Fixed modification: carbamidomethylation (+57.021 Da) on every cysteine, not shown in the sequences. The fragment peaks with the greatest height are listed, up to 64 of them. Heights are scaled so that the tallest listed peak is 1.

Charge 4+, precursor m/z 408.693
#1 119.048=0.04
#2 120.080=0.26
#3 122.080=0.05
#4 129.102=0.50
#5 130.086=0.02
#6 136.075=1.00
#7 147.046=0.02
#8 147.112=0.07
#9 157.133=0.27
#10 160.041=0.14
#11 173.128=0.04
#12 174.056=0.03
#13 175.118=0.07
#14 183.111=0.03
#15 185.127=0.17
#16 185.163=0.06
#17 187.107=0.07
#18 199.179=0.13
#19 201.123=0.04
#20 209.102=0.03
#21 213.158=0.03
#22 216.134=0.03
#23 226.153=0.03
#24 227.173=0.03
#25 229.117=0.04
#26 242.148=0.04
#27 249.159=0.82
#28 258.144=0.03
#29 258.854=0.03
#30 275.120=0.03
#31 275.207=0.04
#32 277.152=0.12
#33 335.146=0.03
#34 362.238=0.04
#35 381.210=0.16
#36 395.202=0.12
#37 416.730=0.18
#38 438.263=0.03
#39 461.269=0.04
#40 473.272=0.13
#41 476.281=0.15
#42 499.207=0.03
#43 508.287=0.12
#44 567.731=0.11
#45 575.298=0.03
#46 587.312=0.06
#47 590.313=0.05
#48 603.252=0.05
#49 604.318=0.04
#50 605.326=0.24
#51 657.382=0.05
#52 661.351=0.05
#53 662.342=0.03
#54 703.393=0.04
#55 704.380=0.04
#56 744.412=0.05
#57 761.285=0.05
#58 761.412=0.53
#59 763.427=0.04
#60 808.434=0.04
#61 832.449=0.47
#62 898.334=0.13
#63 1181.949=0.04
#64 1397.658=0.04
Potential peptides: {"VLDVAHVHEHCCR": "90%"}
Mods: only the fixed ones
Cleavages seen: 8 of 12
From protein: Alpha-fetoprotein (AFP, P02771)
Position in protein: 259-271
Species: Homo sapiens
Specificity: one end was not made by the enzyme
Order not fixed by the main ion series: V1-L2, D3-V4, E9-C11
Peak identities:
#1 119.048=0.04 (unassigned)
#2 120.080=0.26 (unassigned)
#3 122.080=0.05 (unassigned)
#4 129.102=0.50 (unassigned)
#5 130.086=0.02 (unassigned)
#6 136.075=1.00 (unassigned)
#7 147.046=0.02 (unassigned)
#8 147.112=0.07 (unassigned)
#9 157.133=0.27 (unassigned)
#10 160.041=0.14 (unassigned)
#11 173.128=0.04 (unassigned)
#12 174.056=0.03 (unassigned)
#13 175.118=0.07 (y1+)
#14 183.111=0.03 (unassigned)
#15 185.127=0.17 (unassigned)
#16 185.163=0.06 (a2+)
#17 187.107=0.07 (unassigned)
#18 199.179=0.13 (unassigned)
#19 201.123=0.04 (unassigned)
#20 209.102=0.03 (unassigned)
#21 213.158=0.03 (b2+)
#22 216.134=0.03 (unassigned)
#23 226.153=0.03 (unassigned)
#24 227.173=0.03 (unassigned)
#25 229.117=0.04 (unassigned)
#26 242.148=0.04 (unassigned)
#27 249.159=0.82 (unassigned)
#28 258.144=0.03 (unassigned)
#29 258.854=0.03 (unassigned)
#30 275.120=0.03 (unassigned)
#31 275.207=0.04 (unassigned)
#32 277.152=0.12 (unassigned)
#33 335.146=0.03 (y2+)
#34 362.238=0.04 (unassigned)
#35 381.210=0.16 (unassigned)
#36 395.202=0.12 (unassigned)
#37 416.730=0.18 (unassigned)
#38 438.263=0.03 (unassigned)
#39 461.269=0.04 (unassigned)
#40 473.272=0.13 (unassigned)
#41 476.281=0.15 (unassigned)
#42 499.207=0.03 (y7++)
#43 508.287=0.12 (unassigned)
#44 567.731=0.11 (y8++)
#45 575.298=0.03 (unassigned)
#46 587.312=0.06 (unassigned)
#47 590.313=0.05 (unassigned)
#48 603.252=0.05 (y9++)
#49 604.318=0.04 (unassigned)
#50 605.326=0.24 (unassigned)
#51 657.382=0.05 (unassigned)
#52 661.351=0.05 (unassigned)
#53 662.342=0.03 (unassigned)
#54 703.393=0.04 (unassigned)
#55 704.380=0.04 (unassigned)
#56 744.412=0.05 (unassigned)
#57 761.285=0.05 (y5+)
#58 761.412=0.53 (unassigned)
#59 763.427=0.04 (unassigned)
#60 808.434=0.04 (unassigned)
#61 832.449=0.47 (unassigned)
#62 898.334=0.13 (y6+)
#63 1181.949=0.04 (unassigned)
#64 1397.658=0.04 (unassigned)

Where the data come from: The sample material stems from Homo sapiens. The proteins had been digested by trypsin. Mass spectrometer Q Exactive, fragmentation HCD.